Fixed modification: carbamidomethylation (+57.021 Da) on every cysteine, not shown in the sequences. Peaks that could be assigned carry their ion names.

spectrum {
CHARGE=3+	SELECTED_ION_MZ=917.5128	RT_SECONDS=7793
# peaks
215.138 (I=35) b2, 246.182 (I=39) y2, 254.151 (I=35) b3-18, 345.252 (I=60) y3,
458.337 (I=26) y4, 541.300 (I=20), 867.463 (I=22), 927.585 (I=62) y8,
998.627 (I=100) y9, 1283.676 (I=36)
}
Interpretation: ITGITDDPKAAAELADAVADQLIIVVK, low, 60%
Precursor neutral mass: 2749.517 Da

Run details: The sample originates from Microbacterium sp. Recorded for this sample: strain: HG3. Digest: trypsin. The data come from Q Exactive HF.